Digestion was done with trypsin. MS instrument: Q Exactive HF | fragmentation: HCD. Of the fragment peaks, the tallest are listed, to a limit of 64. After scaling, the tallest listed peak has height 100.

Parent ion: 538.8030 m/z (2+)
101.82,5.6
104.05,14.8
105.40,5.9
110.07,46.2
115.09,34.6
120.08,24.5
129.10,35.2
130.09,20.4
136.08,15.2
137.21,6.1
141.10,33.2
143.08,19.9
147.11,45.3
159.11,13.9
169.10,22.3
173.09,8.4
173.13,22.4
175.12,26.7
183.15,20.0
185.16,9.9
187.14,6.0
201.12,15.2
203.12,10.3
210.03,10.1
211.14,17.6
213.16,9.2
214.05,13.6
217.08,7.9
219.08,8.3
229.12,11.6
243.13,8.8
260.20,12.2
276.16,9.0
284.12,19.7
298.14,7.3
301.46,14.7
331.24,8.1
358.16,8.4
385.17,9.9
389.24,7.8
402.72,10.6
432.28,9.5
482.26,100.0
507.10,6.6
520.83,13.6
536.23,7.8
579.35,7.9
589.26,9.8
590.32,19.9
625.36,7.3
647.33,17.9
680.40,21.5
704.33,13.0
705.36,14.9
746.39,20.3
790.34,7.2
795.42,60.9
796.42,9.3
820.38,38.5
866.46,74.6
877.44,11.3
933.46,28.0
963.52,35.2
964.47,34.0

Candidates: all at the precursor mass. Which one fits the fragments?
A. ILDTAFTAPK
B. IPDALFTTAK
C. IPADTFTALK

C: IPADTFTALK. In terms of matched b and y ions, the counts are 3 for A, 6 for B and 11 for C.

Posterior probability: 99%
Fragment annotation:
* 120.08 = F immonium
* 129.10 = y1-H2O
* 130.09 = y1-NH3
* 147.11 = y1
* 183.15 = a2
* 211.14 = b2
* 260.20 = y2
* 284.12 = int PAD
* 331.24 = y3
* 385.17 = int PADT
* 432.28 = y4
* 482.26 = y9++
* 579.35 = y5
* 680.40 = y6
* 795.42 = y7
* 866.46 = y8
* 963.52 = y9
Likely interfering peptide: ISMVEELEK, charge 2, m/z 539.28; its peaks: b2 201.12, y2 276.16, y3 389.24, y5 647.33, y6 746.39, y7 877.44, y8 964.47